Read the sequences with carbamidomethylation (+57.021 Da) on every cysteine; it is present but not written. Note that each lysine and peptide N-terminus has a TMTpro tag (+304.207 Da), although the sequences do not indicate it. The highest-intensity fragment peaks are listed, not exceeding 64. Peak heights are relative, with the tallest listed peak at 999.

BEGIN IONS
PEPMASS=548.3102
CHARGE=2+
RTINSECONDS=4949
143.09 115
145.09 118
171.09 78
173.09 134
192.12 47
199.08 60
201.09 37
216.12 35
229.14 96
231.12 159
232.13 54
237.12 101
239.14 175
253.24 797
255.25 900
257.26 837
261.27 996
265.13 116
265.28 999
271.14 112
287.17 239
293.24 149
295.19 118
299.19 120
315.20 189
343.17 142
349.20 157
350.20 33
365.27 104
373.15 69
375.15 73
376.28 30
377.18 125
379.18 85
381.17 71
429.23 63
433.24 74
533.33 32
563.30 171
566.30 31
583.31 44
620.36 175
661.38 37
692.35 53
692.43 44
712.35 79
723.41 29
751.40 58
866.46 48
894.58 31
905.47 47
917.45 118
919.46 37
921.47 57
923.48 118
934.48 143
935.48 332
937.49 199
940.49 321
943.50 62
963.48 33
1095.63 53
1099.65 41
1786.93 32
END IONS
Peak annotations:
y5: 563.30
y6: 692.35
b2: 533.33
b3: 620.36
b4: 751.40
a4: 723.41
Rank 1: VESMLGR
Match confidence: 90%
Other contenders: -
PTMs: only the fixed ones | Formula: C40[13C]7H83N11[15N]2O14S | Calculated mass: 1094.6079 Da | Backbone bonds with an ion: 4 of 6 | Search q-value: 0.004 | Precursor neutral mass: 1094.606 Da | Order not shown by the fragments: L5-R7

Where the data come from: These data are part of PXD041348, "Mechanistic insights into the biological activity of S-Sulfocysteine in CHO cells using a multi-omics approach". Organism: Cricetulus griseus. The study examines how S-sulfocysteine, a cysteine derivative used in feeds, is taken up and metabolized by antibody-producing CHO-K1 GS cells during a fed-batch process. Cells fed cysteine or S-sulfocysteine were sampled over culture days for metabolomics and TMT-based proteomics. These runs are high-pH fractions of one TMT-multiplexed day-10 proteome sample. The protein sample was treated with trypsin for digestion. Instrument = timsTOF Pro.